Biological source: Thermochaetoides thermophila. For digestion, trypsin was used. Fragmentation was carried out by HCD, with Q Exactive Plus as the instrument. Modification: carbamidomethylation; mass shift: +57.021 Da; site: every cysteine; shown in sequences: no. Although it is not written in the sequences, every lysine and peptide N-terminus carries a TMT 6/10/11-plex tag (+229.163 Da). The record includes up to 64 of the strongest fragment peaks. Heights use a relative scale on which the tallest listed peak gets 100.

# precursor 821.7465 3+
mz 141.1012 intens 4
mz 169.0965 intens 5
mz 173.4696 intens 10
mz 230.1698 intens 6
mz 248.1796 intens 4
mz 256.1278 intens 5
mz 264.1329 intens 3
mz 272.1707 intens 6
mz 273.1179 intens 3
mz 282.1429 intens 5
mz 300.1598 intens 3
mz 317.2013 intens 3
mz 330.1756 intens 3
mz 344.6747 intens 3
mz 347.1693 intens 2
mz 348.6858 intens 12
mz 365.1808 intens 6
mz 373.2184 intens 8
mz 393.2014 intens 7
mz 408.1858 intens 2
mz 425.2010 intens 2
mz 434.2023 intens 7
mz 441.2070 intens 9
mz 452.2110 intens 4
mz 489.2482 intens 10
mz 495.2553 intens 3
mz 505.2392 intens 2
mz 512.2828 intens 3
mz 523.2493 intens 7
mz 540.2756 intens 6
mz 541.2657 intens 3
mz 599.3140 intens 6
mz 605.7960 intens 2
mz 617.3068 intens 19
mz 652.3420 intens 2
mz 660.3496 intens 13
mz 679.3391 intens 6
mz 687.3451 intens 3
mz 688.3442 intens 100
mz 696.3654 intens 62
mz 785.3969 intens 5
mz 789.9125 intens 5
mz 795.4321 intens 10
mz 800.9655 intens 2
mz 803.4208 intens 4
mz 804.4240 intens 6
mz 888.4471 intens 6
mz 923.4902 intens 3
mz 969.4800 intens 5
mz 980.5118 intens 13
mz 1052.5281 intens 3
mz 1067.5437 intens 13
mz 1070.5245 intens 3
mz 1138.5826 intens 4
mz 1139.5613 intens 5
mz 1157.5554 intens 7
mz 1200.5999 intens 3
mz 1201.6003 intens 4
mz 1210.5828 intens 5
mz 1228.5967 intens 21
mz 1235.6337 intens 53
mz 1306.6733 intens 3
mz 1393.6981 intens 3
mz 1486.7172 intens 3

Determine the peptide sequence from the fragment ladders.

In neutral form, the 3+ precursor at m/z 821.7465 has a mass of 2462.218 Da.

Reading from the C-terminal end, the y series starts at water plus a proton (19.018):
y2 272.1707: +253.1529 = a mass that would fit P + R
y3 373.2184: +101.0477 = T
y5 599.3140: +226.0956 = a mass that would fit E + P
y6 696.3654: +97.0514 = P
y7 795.4321: +99.0667 = V
y8 923.4902: +128.0581 = Q
y9 980.5118: +57.0216 = G
y10 1067.5437: +87.0319 = S
y11 1138.5826: +71.0389 = A
y12 1235.6337: +97.0511 = P
y13 1306.6733: +71.0396 = A
y14 1393.6981: +87.0248 = S
Remaining mass between the last y ion and MH+: 1069.53 = a stretch of undetermined residues

b ions, from the N-terminus, starting at a proton (1.007):
b1 317.2013: +316.1940 = S with the terminal +229.16
b3 489.2482: +172.0469 = a mass that would fit D + G
b4 617.3068: +128.0586 = Q
b5 688.3442: +71.0374 = A
b6 785.3969: +97.0527 = P
b8 969.4800: +184.0831 = a mass that would fit P + S
b9 1070.5245: +101.0445 = T
b10 1157.5554: +87.0309 = S
b11 1228.5967: +71.0413 = A

Putting the steps together: S(172.0469 Da)QAP(184.0831 Da)TSAPASGQVP(226.0956 Da)T(253.1529 Da). This is not a full sequence.

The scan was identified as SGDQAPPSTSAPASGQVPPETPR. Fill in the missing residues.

The gap of 172.0469 is GD, calculated 172.048.
The gap of 184.0831 is PS, calculated 184.085.
The gap of 226.0956 is PE, calculated 226.095.
The gap of 253.1529 is PR, calculated 253.154.
Whole peptide: calculated 2462.224 Da, measured 2462.218.

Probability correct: 0.99
Ions assigned: 141.1012 is internal AP-CO, 169.0965 is internal AP, 230.1698 is cleaved tag, 256.1278 is internal SAP, 264.1329 is internal PPS-H2O, 272.1707 is y2+, 273.1179 is internal SGQ, 282.1429 is internal PPS, 300.1598 is y5++, 317.2013 is b1+, 348.6858 is y6++, 373.2184 is y3+, 425.2010 is internal PPET, 441.2070 is internal PASGQ, 489.2482 is b3+, 540.2756 is internal PASGQV, 599.3140 is y5+, 617.3068 is b4+, 660.3496 is a5+, 679.3391 is y6-NH3+, 688.3442 is b5+, 696.3654 is y6+, 785.3969 is b6+, 795.4321 is y7+, 888.4471 is y18++, 923.4902 is y8+, 969.4800 is b8+, 980.5118 is y9+, 1067.5437 is y10+, 1070.5245 is b9+, 1138.5826 is y11+, 1157.5554 is b10+, 1200.5999 is a11+, 1201.6003 is a11+ 13C, 1210.5828 is b11-H2O+, 1228.5967 is b11+, 1235.6337 is y12+, 1306.6733 is y13+, 1393.6981 is y14+